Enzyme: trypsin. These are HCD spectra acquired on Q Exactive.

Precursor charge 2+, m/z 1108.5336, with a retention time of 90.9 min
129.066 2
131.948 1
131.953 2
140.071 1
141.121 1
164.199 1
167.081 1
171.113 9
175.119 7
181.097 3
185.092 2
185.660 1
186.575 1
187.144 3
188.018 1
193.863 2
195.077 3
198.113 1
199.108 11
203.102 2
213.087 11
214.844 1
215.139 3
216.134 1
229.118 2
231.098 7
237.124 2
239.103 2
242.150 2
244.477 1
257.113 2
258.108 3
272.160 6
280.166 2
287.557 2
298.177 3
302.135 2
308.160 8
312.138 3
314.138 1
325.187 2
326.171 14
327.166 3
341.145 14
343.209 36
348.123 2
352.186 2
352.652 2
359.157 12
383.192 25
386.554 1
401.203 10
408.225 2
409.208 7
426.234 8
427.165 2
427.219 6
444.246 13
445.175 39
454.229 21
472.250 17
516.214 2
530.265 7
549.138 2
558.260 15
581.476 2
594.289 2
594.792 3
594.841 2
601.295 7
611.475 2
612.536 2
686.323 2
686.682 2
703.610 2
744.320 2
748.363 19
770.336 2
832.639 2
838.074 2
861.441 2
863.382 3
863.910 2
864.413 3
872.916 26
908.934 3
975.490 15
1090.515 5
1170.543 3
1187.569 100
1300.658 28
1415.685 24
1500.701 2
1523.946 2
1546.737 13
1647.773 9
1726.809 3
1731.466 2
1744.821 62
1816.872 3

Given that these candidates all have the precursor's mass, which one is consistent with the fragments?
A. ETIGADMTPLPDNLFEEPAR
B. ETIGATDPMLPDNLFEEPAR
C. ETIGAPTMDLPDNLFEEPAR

C, which is ETIGAPTMDLPDNLFEEPAR. Match counts for b and y ions: 15 for A, 15 for B and 17 for C.

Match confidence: confident
Peak assignments: 129.066 (internal GA), 171.113 (internal IG), 175.119 (y1), 181.097 (internal PT-H2O), 187.144 (internal TI-CO), 199.108 (internal PT), 203.102 (a2), 213.087 (b2-H2O), 215.139 (internal TI), 229.118 (internal DL), 231.098 (b2), 242.150 (internal IGA), 272.160 (internal TIG), 326.171 (b3-H2O), 327.166 (internal GAPT), 343.209 (y3), 348.123 (internal TMD), 383.192 (b4-H2O), 401.203 (b4), 445.175 (internal PTMD), 454.229 (b5-H2O), 472.250 (y4), 558.260 (internal PTMDL), 594.289 (y10++), 594.792 (y10++ iso1), 601.295 (y5), 748.363 (y6), 861.441 (y7), 863.910 (y15-H2O++), 864.413 (y15-H2O++ iso1), 872.916 (y15++), 975.490 (y8), 1090.515 (y9), 1170.543 (y10-NH3), 1187.569 (y10), 1300.658 (y11), 1415.685 (y12), 1647.773 (y14), 1726.809 (b16-H2O), 1744.821 (b16)